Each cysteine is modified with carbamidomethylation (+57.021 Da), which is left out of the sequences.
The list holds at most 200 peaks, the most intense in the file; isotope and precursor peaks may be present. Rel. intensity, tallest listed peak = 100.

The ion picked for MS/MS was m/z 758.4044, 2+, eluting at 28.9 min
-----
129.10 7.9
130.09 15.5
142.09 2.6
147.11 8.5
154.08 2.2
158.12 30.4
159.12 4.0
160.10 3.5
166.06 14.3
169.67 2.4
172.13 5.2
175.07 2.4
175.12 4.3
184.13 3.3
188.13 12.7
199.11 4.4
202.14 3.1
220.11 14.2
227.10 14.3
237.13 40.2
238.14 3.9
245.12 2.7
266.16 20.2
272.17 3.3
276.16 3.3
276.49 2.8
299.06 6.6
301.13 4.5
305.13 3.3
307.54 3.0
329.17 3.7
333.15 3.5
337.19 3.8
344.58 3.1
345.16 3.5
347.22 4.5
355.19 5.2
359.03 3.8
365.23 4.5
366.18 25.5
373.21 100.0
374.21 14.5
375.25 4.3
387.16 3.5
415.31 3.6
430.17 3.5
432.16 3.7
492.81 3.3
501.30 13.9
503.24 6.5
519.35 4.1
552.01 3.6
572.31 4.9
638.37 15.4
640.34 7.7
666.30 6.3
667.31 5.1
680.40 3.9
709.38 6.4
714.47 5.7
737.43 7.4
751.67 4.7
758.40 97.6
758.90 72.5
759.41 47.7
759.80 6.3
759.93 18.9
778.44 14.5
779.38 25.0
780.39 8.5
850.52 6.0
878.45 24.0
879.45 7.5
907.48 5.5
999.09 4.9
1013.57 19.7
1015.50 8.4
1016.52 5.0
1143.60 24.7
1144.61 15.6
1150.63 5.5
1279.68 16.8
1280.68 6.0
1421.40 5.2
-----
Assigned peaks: 147.11 -> y1 | 276.16 -> y2 | 373.21 -> y3 | 501.30 -> y4 | 638.37 -> y5 | 737.43 -> y6 | 850.52 -> y7 | 1013.57 -> y8 | 1150.63 -> y9 | 1279.68 -> y10 | 640.34 -> y10(2+) | 237.13 -> b2 | 366.18 -> b3 | 503.24 -> b4 | 666.30 -> b5 | 779.38 -> b6 | 878.45 -> b7 | 1015.50 -> b8 | 1143.60 -> b9 | 572.31 -> b9(2+) | 129.10 -> y1-18 | 130.09 -> y1-17 | 355.19 -> y3-18 | 758.40 -> p(2+) | 199.11 -> int PE-28 | 227.10 -> int PE | 266.16 -> int HK | 301.13 -> int HY | 365.23 -> int VHK | 430.17 -> int EHY | 238.14 -> b2 M+1 | 374.21 -> y3 M+1 | 758.90 -> p(2+) M+1 | 759.41 -> p(2+) M+2 | 879.45 -> b7 M+1 | 1144.61 -> b9 M+1 | 1280.68 -> y10 M+1
Peptide candidates:
  VHEHYLVHKPEK (confidence 99%)
Chemical formula: C70H106N20O18
Explained intensity: 72%
Cleavages seen: 10 of 11
Protein match: Quinone oxidoreductase-like protein 1 (CRYZL1, O95825)
Residues: 105-116
Species: Homo sapiens

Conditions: Sample species: Homo sapiens. Sample conditions: run type: fraction series; strain: HEK293; material: cells; dose: 250 µg peptide; fraction: 06. Digestion was done with trypsin. The fragmentation method was HCD.